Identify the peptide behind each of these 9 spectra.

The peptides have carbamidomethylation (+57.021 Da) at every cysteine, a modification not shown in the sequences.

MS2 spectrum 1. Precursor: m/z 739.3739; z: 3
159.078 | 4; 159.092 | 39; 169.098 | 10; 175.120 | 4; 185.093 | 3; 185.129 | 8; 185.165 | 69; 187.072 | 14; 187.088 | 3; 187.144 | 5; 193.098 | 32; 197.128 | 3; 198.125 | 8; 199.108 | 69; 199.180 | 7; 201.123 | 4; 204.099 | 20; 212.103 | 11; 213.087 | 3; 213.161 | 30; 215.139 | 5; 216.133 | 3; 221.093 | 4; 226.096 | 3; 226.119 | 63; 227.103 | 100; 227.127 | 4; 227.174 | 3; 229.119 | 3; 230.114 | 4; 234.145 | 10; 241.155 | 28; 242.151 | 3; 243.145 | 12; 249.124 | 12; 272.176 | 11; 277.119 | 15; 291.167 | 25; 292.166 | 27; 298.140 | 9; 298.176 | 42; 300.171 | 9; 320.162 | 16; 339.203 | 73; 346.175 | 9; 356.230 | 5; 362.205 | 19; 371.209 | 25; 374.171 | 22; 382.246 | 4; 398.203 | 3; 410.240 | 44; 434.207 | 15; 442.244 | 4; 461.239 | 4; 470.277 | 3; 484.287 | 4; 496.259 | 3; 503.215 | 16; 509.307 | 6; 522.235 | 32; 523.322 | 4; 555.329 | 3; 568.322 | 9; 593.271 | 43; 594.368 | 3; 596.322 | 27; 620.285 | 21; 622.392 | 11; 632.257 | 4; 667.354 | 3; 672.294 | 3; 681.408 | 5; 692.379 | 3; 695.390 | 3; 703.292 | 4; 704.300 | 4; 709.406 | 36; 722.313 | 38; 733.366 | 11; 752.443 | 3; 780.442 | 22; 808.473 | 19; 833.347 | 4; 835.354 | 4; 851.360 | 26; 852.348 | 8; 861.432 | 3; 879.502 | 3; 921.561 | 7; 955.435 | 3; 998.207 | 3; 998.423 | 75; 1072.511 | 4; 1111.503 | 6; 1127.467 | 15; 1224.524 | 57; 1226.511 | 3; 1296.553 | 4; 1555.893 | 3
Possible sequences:
* VLPQLAWLAPEFEEACAGSK	very high
Precursor neutral mass: 2215.100 Da
Assignments:
ion	m/z
Imm-W	159.092
a2	185.165
b2	213.161
y2-H2O	216.133
y2	234.145
y3	291.167
internal-APE	298.140
internal-LPQ	339.203
y4	362.205
internal-LAW	371.209
internal-PEF	374.171
internal-PQLA	410.240
internal-AWLA	442.244
internal-PEFE	503.215
y5	522.235
y6	593.271
internal-PQLAW	596.322
b6	622.392
internal-PEFEE	632.257
internal-PEFEEA	703.292
y7-H2O	704.300
internal-PQLAWL	709.406
y7	722.313
precursor-H2O+++	733.366
b7	808.473
y8-H2O	833.347
y8	851.360
b8	921.561
y9	998.423
y10	1127.467
y11	1224.524

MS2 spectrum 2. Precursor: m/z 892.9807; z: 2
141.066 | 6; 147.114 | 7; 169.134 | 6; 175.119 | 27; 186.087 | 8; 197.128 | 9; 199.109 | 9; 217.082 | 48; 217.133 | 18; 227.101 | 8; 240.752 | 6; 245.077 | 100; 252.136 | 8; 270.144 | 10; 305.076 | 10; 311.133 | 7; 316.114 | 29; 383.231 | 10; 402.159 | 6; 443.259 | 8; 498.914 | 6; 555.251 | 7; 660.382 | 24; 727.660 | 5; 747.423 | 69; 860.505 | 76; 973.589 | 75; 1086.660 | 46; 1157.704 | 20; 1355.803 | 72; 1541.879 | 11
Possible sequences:
* DEANPTALLLSGAMLLR	very high
Precursor neutral mass: 1783.947 Da
Assignments:
ion	m/z
y1	175.119
internal-AN	186.087
internal-PT	199.109
a2	217.082
b2	245.077
internal-PTA-H2O	252.136
internal-PTA	270.144
b3	316.114
internal-PTAL	383.231
y6	660.382
y7	747.423
y8	860.505
y9	973.589
y10	1086.660
y11	1157.704
y13	1355.803

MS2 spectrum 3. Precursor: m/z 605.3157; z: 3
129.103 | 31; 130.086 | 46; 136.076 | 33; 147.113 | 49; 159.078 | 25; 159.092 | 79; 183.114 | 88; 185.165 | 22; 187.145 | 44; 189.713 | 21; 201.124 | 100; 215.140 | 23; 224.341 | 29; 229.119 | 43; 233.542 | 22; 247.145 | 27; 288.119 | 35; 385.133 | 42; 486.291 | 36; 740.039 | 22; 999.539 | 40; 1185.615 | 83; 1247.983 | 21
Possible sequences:
* IDGETLWDLERPLEK	high
Precursor neutral mass: 1812.925 Da
Assignments:
ion	m/z
y1-H2O	129.103
y1-NH3	130.086
y1	147.113
Imm-W	159.092
internal-TL-CO	187.145
a2	201.124
internal-TL	215.140
b2	229.119
internal-GET	288.119
y4	486.291
y8	999.539
y9	1185.615

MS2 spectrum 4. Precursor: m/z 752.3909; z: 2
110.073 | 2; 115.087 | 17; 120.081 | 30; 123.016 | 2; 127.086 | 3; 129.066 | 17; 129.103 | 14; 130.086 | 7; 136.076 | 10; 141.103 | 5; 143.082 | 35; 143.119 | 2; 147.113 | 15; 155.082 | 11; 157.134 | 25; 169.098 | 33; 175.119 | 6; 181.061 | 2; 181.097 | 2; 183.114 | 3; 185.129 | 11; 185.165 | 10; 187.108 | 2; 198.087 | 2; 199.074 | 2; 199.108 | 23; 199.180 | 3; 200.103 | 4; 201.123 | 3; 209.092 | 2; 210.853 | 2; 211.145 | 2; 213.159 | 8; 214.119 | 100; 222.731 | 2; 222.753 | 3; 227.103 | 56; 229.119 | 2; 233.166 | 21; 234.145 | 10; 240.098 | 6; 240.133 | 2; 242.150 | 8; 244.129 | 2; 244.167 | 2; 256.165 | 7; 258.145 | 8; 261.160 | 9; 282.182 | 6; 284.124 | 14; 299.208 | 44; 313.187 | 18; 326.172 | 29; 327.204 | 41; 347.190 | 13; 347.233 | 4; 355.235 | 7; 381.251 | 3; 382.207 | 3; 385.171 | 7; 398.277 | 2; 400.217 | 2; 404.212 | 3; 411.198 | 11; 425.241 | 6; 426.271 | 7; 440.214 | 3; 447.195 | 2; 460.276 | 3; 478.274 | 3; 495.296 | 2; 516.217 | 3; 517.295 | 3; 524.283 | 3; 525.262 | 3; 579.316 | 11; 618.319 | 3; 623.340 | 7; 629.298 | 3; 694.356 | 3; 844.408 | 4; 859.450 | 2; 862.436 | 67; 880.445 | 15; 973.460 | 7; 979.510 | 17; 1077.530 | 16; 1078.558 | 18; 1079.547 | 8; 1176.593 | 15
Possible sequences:
* GAAPEVVEGAYIAEK	very high
Precursor neutral mass: 1502.767 Da
Assignments:
ion	m/z
b2	129.066
y1-H2O	129.103
y1-NH3	130.086
Imm-Y	136.076
y1	147.113
b3	200.103
internal-AAP	240.133
y2-H2O	258.145
internal-PEV	326.172
y3	347.190
internal-PEVV	425.241
y4	460.276
b6	525.262
y5	623.340
y8-H2O	862.436
y8	880.445
y9	979.510
y10	1078.558

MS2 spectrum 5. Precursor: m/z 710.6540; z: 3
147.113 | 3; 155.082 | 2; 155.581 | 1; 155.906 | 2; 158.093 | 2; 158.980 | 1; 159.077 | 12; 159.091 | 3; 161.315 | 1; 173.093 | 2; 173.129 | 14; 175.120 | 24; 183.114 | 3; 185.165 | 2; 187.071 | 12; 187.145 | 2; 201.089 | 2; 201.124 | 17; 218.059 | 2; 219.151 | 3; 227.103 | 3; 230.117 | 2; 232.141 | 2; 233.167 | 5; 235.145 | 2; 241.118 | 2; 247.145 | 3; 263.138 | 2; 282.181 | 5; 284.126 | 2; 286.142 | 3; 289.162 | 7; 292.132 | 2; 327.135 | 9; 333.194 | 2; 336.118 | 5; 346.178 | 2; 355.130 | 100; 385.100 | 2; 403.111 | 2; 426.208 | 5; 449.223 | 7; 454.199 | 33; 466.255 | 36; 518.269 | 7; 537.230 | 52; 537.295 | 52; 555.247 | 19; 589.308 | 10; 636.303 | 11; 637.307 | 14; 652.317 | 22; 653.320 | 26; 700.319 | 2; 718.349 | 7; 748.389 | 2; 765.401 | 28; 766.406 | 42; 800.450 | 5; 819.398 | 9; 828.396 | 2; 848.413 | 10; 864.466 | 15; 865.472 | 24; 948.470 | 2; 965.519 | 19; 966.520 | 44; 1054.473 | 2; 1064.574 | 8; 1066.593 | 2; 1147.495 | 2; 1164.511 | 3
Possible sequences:
* DAVGDYVFVGCQTEATQGGR	high
Precursor neutral mass: 2128.940 Da
Assignments:
ion	m/z
y1-NH3	158.093
a2	159.077
y1	175.120
b2	187.071
y2	232.141
b3	286.142
y3	289.162
y5	518.269
y6	589.308
y7	718.349
y8	819.398
y11	1164.511

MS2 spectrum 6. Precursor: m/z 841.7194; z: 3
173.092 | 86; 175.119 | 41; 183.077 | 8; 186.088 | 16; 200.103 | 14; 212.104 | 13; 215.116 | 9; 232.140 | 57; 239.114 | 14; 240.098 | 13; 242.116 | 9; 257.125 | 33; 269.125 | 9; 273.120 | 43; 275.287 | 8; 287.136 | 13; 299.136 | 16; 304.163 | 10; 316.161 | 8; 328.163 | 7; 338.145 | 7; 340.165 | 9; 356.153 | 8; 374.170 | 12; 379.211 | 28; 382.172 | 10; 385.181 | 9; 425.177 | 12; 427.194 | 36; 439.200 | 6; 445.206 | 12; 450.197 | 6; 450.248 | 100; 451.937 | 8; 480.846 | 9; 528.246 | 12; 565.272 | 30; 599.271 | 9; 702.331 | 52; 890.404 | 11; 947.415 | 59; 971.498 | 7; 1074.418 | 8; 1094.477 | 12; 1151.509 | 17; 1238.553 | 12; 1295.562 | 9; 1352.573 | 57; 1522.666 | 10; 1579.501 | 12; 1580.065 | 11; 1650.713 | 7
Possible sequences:
* TASGQTAQQQGLGGSGFGGMHDAFGR	very high
Precursor neutral mass: 2522.136 Da
Assignments:
ion	m/z
b2	173.092
y1	175.119
internal-GQ	186.088
internal-AQ	200.103
y2-NH3	215.116
y2	232.140
b3-H2O	242.116
internal-QQ	257.125
internal-GQT-H2O	269.125
internal-SGQ	273.120
internal-GQT	287.136
b4-H2O	299.136
internal-AQQ	328.163
internal-SGQT	374.170
y3	379.211
internal-QQQ	385.181
b5-H2O	427.194
b5	445.206
y4	450.248
b6-H2O	528.246
y5	565.272
b7-H2O	599.271
y6	702.331
y8	890.404
y9	947.415
y10	1094.477
y11	1151.509
y12	1238.553
y13	1295.562
y14	1352.573
y16	1522.666
y17	1650.713

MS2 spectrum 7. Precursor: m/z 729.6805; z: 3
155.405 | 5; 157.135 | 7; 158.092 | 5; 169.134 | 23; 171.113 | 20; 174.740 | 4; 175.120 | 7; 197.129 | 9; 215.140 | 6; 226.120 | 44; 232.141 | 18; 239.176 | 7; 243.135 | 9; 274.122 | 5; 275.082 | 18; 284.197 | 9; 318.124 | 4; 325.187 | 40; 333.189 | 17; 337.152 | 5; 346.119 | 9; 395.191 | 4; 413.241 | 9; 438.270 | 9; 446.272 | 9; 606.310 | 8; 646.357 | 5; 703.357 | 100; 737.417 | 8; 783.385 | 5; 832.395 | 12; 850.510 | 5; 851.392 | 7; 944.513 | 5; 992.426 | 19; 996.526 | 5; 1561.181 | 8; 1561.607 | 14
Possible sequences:
* VAIEPQVICNACEPCLTGR	very high
Precursor neutral mass: 2186.020 Da
Assignments:
ion	m/z
y1-NH3	158.092
b2	171.113
y1	175.120
internal-LT-H2O	197.129
internal-LT	215.140
internal-PQ	226.120
y2	232.141
internal-IE	243.135
internal-IC	274.122
internal-CN	275.082
b3	284.197
internal-PQV	325.187
y3	333.189
internal-CNA	346.119
b4	413.241
internal-PQVI	438.270
y4	446.272
y5	606.310
y6	703.357
b7	737.417
y7	832.395
b8	850.510
y8	992.426

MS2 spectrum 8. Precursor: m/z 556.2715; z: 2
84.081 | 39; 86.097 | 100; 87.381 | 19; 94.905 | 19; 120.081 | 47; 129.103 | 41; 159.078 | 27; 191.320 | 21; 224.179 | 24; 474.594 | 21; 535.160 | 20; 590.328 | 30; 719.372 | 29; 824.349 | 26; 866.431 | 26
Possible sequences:
* TGSFESINTR	high
Precursor neutral mass: 1110.528 Da
Assignments:
ion	m/z
Imm-L/I	86.097
Imm-F	120.081
b2	159.078
y5	590.328
y6	719.372
y7	866.431

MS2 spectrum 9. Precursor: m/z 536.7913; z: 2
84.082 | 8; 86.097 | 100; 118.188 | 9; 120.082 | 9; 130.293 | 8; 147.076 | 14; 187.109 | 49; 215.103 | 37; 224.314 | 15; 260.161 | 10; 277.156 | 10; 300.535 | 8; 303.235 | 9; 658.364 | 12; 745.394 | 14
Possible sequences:
* DVLSGGLQQR	high
Precursor neutral mass: 1071.568 Da
Assignments:
ion	m/z
Imm-L/I	86.097
a2	187.109
b2	215.103
y6	658.364
y7	745.394

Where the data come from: The specimen is from Sordaria macrospora. Mycelium grown 3 days in BMM, biotin pulse; lysis, Strep-Tactin affinity capture of biotinylated proteins, SDS-PAGE, in-gel trypsin digestion, C18 StageTips; nanoLC C18 on Q Exactive HF, data-dependent top10 HCD; MaxQuant LFQ. Enzyme: trypsin. Instrument used: Q Exactive HF. These are deconvoluted peaks, so an ion of higher charge, the precursor included, can appear at its 1+ m/z.